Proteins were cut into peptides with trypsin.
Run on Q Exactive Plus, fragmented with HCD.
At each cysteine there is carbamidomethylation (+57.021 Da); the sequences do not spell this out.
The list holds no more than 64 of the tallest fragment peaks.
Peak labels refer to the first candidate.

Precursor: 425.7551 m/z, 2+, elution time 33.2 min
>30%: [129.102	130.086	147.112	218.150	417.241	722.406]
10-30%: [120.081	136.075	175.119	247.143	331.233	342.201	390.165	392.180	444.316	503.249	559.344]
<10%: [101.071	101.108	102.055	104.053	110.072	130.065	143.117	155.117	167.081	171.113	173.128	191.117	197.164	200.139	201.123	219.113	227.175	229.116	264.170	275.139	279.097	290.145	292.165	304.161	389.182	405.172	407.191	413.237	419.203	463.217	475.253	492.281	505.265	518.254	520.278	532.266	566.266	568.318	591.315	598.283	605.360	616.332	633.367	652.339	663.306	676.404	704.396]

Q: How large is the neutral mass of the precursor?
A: 849.496 Da. Working: subtract the proton mass 1.00728 from the m/z, then multiply by 2.

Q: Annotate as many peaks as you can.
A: [(147.11, "y1 +K"), (218.15, "y2 +A"), (331.23, "y3 +L"), (444.32, "y4 +L"), (559.34, "y5 +D"), (722.41, "y6 +Y"), (292.17, "b2 +KY"), (407.19, "b3 +D"), (520.28, "b4 +L"), (704.40, "b6 +LA"), (129.10, "y1-H2O"), (130.09, "y1-NH3"), (200.14, "y2-H2O"), (201.12, "y2-NH3"), (275.14, "b2-NH3"), (389.18, "b3-H2O"), (390.17, "b3-NH3"), (503.25, "b4-NH3"), (616.33, "b5-NH3"), (101.11, "a1"), (264.17, "a2"), (492.28, "a4"), (676.40, "a6"), (417.24, "p-NH3²⁺"), (227.18, "int LL"), (229.12, "int DL"), (279.10, "int YD"), (342.20, "int DLL"), (392.18, "int YDL"), (413.24, "int DLLA"), (505.27, "int YDLL"), (136.08, "Y immonium")]

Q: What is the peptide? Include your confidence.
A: KYDLLAK [99%]

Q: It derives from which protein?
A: Purple acid phosphatase (Mp_7g10880, A0AAF6BY89), residues 101 to 107; the same sequence is also encoded elsewhere (other genes: 1).

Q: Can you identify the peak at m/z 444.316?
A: m/z 444.316, ion y4, the last 4 residues (LLAK), charge 1+.